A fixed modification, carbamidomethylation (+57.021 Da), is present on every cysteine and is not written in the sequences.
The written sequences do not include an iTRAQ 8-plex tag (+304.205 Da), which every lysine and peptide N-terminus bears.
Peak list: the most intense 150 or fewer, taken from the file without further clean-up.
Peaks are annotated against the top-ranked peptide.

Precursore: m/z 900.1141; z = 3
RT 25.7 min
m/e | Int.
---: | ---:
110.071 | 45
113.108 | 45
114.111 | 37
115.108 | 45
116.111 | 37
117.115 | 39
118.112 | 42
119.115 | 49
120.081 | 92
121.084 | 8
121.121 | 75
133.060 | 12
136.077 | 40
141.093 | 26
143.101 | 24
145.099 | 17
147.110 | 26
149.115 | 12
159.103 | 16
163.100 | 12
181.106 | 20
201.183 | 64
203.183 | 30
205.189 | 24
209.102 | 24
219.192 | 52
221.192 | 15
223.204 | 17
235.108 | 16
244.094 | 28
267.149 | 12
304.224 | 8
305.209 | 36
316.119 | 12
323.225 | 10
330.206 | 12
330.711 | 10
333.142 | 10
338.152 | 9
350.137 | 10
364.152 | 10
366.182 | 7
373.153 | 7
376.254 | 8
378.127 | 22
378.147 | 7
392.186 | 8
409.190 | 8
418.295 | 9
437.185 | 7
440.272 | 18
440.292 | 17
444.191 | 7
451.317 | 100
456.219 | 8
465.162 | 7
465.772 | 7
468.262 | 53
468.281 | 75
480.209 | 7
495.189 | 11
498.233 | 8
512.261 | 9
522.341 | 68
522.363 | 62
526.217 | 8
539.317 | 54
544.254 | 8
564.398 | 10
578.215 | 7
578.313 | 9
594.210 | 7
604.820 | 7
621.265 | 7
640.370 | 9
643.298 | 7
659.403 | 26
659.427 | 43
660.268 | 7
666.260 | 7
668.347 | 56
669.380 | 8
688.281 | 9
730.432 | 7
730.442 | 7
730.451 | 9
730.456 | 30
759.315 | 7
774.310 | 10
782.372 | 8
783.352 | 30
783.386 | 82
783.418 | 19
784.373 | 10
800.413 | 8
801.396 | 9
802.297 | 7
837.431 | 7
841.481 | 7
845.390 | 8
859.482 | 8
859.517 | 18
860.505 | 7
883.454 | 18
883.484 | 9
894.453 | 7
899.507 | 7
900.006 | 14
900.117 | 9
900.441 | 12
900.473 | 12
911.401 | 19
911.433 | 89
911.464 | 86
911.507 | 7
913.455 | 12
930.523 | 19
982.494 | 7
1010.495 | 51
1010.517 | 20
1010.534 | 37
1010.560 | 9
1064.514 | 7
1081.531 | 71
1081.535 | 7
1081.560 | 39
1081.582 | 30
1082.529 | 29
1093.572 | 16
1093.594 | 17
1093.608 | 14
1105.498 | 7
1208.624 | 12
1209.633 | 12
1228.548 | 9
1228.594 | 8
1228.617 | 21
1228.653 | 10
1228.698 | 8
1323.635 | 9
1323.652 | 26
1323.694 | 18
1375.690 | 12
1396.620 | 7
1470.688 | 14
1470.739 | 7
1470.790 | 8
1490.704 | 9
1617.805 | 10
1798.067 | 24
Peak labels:
mz,ion
451.317,y1
522.363,y2
659.403,y3
330.206,y3 2+
730.451,y4
859.482,y5
930.523,y6
465.772,y6 2+
1093.594,y7
1208.624,y8
604.820,y8 2+
1323.652,y9
1470.688,y10
1617.805,y11
894.453,y13 2+
468.281,b1
539.317,b2
668.347,b3
783.386,b4
911.433,b5
1010.517,b6
1081.560,b7
1228.617,b8
1375.690,b9
1490.704,b10
841.481,y5-H2O
1064.514,b7-NH3
440.272,a1
640.370,a3
900.117,p 3+
350.137,int. DYA
364.152,int. YAE
366.182,int. AFF
378.127,int. FN(deam)D
465.162,int. N(deam)DYA
110.071,imm(H)
136.077,imm(Y)
113.108,reporter ion
114.111,reporter ion
115.108,reporter ion
116.111,reporter ion
117.115,reporter ion
118.112,reporter ion
119.115,reporter ion
121.121,reporter ion
1209.633,y8 isotope
Potential peptides:
  YAEDQVAFFN(deam)DYAEAHAK (confidence 0.98)
Modifications: deamidation on N10
Chemical formula: C109[13C]14H176N28[15N]2O38
Error: +1.2 ppm
Bond coverage: 17 of 17
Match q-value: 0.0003
Neutral mass: 2697.320 Da

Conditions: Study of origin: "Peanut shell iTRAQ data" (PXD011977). The analysed material came from Arachis hypogaea. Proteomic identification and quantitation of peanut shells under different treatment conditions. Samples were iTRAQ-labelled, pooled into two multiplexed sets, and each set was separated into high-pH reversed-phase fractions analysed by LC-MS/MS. Proteolytic enzyme: trypsin. Measured on TripleTOF 5600.